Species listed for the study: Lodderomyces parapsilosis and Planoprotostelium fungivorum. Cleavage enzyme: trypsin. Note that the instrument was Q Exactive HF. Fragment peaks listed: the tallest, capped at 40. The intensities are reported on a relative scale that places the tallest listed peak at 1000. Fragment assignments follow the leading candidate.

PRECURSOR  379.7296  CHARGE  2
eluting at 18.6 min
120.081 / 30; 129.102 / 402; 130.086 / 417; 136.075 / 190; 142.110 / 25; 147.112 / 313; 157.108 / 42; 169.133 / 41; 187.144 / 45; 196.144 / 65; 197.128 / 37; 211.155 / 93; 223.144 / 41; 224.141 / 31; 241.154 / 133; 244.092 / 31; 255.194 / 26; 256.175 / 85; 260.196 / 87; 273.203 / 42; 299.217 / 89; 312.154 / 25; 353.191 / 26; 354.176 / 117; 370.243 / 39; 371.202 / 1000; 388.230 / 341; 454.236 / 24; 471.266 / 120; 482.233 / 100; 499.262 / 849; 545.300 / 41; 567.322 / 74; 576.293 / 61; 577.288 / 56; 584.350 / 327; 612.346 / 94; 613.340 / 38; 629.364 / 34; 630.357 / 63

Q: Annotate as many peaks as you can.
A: 371.202 b4, 499.262 b5, 130.086 y1-NH3, 129.102 y1-H2O, 584.350 a6, 147.112 y1, 471.266 a5, 354.176 b4-NH3, 482.233 b5-NH3, 612.346 b6, 260.196 y2, 630.357 y6, 223.144 y4^2+, 370.243 y3-H2O, 353.191 b4-H2O

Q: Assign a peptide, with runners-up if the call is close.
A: KANGQLK
Estimated probability: 95%

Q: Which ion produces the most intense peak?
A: What appears at m/z 371.202 is b4, namely the first 4 residues (KANG), charge 1+.

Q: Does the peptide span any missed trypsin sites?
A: Yes: after K1 (1 in all).

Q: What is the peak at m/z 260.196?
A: Identity of m/z 260.196: y2 - the last 2 residues (LK), charge 1+.

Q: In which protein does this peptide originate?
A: Tubulin beta-1 chain (PROFUN_01114, A0A2P6NCC3, Planoprotostelium fungivorum), residues 233 to 239.